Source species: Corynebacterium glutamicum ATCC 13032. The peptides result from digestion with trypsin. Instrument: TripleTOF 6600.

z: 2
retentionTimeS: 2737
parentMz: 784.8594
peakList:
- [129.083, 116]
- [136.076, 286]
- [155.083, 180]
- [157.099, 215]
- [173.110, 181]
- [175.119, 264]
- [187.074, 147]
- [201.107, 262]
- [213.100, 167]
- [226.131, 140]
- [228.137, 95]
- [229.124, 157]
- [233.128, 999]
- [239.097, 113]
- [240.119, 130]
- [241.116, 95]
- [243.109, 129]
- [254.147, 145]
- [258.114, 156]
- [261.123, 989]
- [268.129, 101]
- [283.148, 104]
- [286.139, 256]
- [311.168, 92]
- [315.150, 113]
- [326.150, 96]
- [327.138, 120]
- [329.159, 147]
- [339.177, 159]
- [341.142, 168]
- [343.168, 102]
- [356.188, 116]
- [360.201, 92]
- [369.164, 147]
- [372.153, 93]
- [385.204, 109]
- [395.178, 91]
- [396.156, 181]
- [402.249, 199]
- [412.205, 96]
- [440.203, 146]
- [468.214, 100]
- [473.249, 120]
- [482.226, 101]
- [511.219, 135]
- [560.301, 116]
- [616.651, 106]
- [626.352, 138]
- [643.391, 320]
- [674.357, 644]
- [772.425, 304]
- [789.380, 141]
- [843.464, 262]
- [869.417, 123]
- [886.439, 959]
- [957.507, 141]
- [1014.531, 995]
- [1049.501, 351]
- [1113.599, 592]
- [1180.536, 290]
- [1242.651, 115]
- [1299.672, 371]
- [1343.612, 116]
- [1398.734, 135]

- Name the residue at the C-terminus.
  It is arginine (R).

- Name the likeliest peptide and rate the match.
  GAPYMYPDNSLNAR - 99%

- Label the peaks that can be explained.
  y8 = 886.439; y6 = 674.357; y9 = 1049.501; y10 = 1180.536; imm. Y = 136.076; y1 = 175.119; y7 = 789.380; y8-NH3 = 869.417; y11 = 1343.612; y3-NH3 = 343.168; y3 = 360.201

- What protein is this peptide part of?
  Citrate synthase (gltA, P42457), residues 190 to 203.

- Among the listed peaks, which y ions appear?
  y1, y3, y6, y7, y8, y9, y10 and y11.